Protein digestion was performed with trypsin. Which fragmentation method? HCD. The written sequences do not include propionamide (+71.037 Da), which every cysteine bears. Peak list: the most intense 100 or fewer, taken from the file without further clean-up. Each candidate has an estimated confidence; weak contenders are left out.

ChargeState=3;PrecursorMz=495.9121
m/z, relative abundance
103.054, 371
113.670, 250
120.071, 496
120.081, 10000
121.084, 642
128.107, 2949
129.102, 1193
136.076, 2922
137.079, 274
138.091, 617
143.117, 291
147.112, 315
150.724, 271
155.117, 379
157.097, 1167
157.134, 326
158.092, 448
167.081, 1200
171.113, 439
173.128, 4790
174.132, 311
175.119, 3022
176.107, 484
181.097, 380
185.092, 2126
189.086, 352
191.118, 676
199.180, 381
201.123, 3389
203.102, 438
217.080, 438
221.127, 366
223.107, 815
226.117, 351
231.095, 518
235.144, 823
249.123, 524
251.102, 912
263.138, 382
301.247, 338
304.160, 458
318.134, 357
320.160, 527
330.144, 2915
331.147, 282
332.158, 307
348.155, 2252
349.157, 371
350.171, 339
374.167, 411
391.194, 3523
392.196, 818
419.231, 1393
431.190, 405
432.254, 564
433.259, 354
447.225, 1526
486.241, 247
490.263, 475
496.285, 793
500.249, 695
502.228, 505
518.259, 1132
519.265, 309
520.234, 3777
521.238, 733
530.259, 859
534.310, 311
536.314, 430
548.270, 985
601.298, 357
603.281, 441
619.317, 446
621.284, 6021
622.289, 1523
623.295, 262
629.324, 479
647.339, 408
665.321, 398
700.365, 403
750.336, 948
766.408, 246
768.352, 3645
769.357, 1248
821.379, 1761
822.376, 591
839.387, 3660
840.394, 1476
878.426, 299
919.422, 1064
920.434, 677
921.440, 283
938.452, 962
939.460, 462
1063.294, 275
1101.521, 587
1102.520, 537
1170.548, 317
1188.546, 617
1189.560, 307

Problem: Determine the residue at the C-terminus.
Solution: Arginine, written R.

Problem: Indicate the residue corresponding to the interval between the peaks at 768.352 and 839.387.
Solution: The interval measures 71.035 and matches alanine (A), residue mass 71.037.

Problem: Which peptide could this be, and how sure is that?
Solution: VTPSYVAFTESER
How sure: 99%

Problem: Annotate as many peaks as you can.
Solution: 175.12 = y1 +R, 304.16 = y2 +E, 391.19 = y3 +S, 520.23 = y4 +E, 621.28 = y5 +T, 768.35 = y6 +F, 839.39 = y7 +A, 938.45 = y8 +V, 1101.52 = y9 +Y, 1188.55 = y10 +S, 201.12 = b2 +VT, 548.27 = b5 +PSY, 647.34 = b6 +V, 158.09 = y1-NH3, 374.17 = y3-NH3, 502.23 = y4-H2O, 750.34 = y6-H2O, 821.38 = y7-H2O, 1170.55 = y10-H2O, 530.26 = b5-H2O, 629.32 = b6-H2O, 700.37 = b7-H2O, 173.13 = a2, 143.12 = internal VA-CO, 157.10 = internal PS-CO, 167.08 = internal PS-H2O, 171.11 = internal VA, 185.09 = internal PS, 189.09 = internal ES-CO, 203.10 = internal TE-CO, 217.08 = internal ES, 221.13 = internal FT-CO, 223.11 = internal SY-CO, 231.10 = internal TE, 235.14 = internal YV-CO, 249.12 = internal FT, 251.10 = internal SY, 263.14 = internal YV, 320.16 = internal AFT, 330.14 = internal PSY-H2O, 332.16 = internal SYV-H2O, 348.16 = internal PSY, 350.17 = internal SYV, 419.23 = internal VAFT, 447.23 = internal PSYV, 518.26 = internal PSYVA, 120.08 = immonium F, 136.08 = immonium Y, 121.08 = immonium F+i, 137.08 = immonium Y+i, 174.13 = a2+i, 331.15 = internal PSY-H2O+i, 349.16 = internal PSY+i, 392.20 = y3+i, 519.27 = internal PSYVA+i, 521.24 = y4+i, 622.29 = y5+i, 623.30 = y5+2i, 769.36 = y6+i, 822.38 = y7-H2O+i, 840.39 = y7+i, 939.46 = y8+i, 1102.52 = y9+i

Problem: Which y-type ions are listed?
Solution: y1, y2, y3, y4, y5, y6, y7, y8, y9 and y10.